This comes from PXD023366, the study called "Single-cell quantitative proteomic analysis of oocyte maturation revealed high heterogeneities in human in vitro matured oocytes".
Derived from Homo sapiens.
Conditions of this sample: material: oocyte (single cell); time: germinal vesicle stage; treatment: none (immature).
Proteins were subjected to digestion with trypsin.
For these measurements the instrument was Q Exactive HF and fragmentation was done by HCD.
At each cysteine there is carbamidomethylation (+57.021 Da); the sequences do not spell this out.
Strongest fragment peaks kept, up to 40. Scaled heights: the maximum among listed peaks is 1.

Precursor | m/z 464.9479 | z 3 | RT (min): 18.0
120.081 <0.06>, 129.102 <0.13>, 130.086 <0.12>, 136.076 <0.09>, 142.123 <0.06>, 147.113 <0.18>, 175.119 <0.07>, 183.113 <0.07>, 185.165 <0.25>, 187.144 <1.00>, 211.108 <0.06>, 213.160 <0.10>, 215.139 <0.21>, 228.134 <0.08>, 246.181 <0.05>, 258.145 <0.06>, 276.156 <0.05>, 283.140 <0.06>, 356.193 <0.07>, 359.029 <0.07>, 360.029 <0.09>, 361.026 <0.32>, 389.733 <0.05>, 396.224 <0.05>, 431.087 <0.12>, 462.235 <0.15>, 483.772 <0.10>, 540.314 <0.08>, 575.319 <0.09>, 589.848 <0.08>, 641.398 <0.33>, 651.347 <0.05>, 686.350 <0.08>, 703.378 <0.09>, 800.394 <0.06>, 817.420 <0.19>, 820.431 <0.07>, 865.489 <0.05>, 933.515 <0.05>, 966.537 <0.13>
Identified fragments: 147.113 y1+ +K, 246.181 y2+ +V, 641.398 y6+, 389.733 y7++ +H, 865.489 y8+ +S, 966.537 y9+ +T, 483.772 y9++, 540.314 y10++ +I, 589.848 y11++ +V, 215.139 b2+ +TI, 129.102 y1-H2O+, 130.086 y1-NH3+, 187.144 a2+, 185.165 internal IV-CO, 213.160 internal IV, 283.140 internal PGQ, 396.224 internal PGQI
Likeliest peptide: TIVITSHPGQIVK
Match probability: 0.99
Other contenders: -
Error: +5.9 ppm
Bonds covered: 8 of 12
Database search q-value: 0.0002
From protein: DnaJ homolog subfamily A member 1 (DNAJA1, P31689)
Stretches of unproven order: T1-I2, P8-I11